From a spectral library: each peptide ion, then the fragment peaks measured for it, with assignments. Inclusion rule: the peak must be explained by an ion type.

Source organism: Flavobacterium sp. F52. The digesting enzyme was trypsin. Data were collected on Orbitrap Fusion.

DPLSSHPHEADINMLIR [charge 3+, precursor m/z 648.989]
* mz = 298.172 i = 64 label = a(3)
* mz = 312.130 i = 88 label = int. SSH
* mz = 395.186 i = 70 label = b(4)-H2O
* mz = 401.289 i = 68 label = y(3)
* mz = 500.724 i = 63 label = b(9)(2+)
* mz = 532.325 i = 62 label = y(4)
* mz = 536.241 i = 97 label = b(10)(2+)
* mz = 578.298 i = 60 label = y(15)(3+)
* mz = 593.756 i = 197 label = b(11)(2+)
* mz = 606.314 i = 115 label = y(10)(2+)
* mz = 610.647 i = 636 label = y(16)(3+)
* mz = 619.280 i = 64 label = b(6)-H2O
* mz = 637.295 i = 183 label = b(6)
* mz = 642.988 i = 172 label = precursor-H2O(3+)
* mz = 643.317 i = 367 label = precursor-NH3(3+)
* mz = 645.831 i = 60 label = y(11)-H2O(2+)
* mz = 646.368 i = 248 label = y(5)
* mz = 654.839 i = 488 label = y(11)(2+)
* mz = 723.367 i = 86 label = y(12)(2+)
* mz = 723.869 i = 112 label = y(12)(2+) isotope
* mz = 759.455 i = 87 label = y(6)
* mz = 766.886 i = 155 label = y(13)(2+)
* mz = 801.391 i = 115 label = y(14)-H2O(2+)
* mz = 810.398 i = 999 label = y(14)(2+)
* mz = 858.430 i = 72 label = y(15)-NH3(2+)
* mz = 866.942 i = 446 label = y(15)(2+)
* mz = 867.441 i = 604 label = y(15)(2+) isotope
* mz = 871.407 i = 49 label = b(8)
* mz = 874.479 i = 151 label = y(7)
* mz = 915.465 i = 139 label = y(16)(2+)
* mz = 945.516 i = 121 label = y(8)
* mz = 1074.559 i = 127 label = y(9)
Assignment confidence: 99%

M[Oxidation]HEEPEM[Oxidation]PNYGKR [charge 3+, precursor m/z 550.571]
* mz = 360.234 i = 132 label = y(3)
* mz = 367.698 i = 241 label = y(6)(2+)
* mz = 376.133 i = 160 label = b(6)-H2O(2+)
* mz = 523.294 i = 371 label = y(4)
* mz = 543.183 i = 857 label = b(4)
* mz = 544.559 i = 387 label = precursor-H2O(3+)
* mz = 544.893 i = 430 label = precursor-NH3(3+)
* mz = 545.251 i = 136 label = y(9)-H2O(2+)
* mz = 609.782 i = 138 label = y(10)-H2O(2+)
* mz = 651.308 i = 150 label = y(11)-CH4SO(2+)
* mz = 683.304 i = 166 label = y(11)(2+)
* mz = 705.284 i = 124 label = b(6)-CH4SO
* mz = 717.365 i = 324 label = y(6)-NH3
* mz = 734.394 i = 999 label = y(6)
* mz = 769.272 i = 478 label = b(6)
* mz = 916.316 i = 156 label = b(7)
Assignment confidence: 99%

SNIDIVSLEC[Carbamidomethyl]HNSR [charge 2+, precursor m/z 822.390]
* mz = 315.165 i = 64 label = b(3)
* mz = 343.158 i = 55 label = int. NID
* mz = 413.165 i = 122 label = b(4)-NH3
* mz = 430.192 i = 697 label = b(4)
* mz = 456.240 i = 66 label = int. NIDI
* mz = 513.248 i = 130 label = y(4)
* mz = 515.281 i = 153 label = a(5)
* mz = 525.262 i = 73 label = b(5)-H2O
* mz = 543.275 i = 454 label = b(5)
* mz = 607.804 i = 121 label = y(10)(2+)
* mz = 642.345 i = 165 label = b(6)
* mz = 665.307 i = 144 label = y(11)(2+)
* mz = 665.812 i = 184 label = y(11)(2+) isotope
* mz = 673.279 i = 196 label = y(5)
* mz = 721.854 i = 117 label = y(12)(2+)
* mz = 729.372 i = 139 label = b(7)
* mz = 802.321 i = 507 label = y(6)
* mz = 813.386 i = 167 label = precursor-H2O(2+)
* mz = 813.883 i = 338 label = precursor-NH3(2+)
* mz = 814.387 i = 379 label = precursor-NH3(2+) isotope
* mz = 915.407 i = 157 label = y(7)
* mz = 984.415 i = 65 label = y(8)-H2O
* mz = 1002.438 i = 999 label = y(8)
* mz = 1101.506 i = 430 label = y(9)
* mz = 1329.629 i = 59 label = y(11)
Assignment confidence: 99%

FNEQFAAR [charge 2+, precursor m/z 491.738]
* mz = 262.120 i = 73 label = b(2)
* mz = 317.194 i = 328 label = y(3)
* mz = 374.135 i = 78 label = b(3)-NH3
* mz = 391.162 i = 134 label = b(3)
* mz = 464.261 i = 751 label = y(4)
* mz = 502.196 i = 99 label = b(4)-NH3
* mz = 592.318 i = 744 label = y(5)
* mz = 703.364 i = 241 label = y(6)-H2O
* mz = 721.361 i = 999 label = y(6)
* mz = 818.372 i = 83 label = y(7)-NH3
* mz = 835.401 i = 771 label = y(7)
Assignment confidence: 99%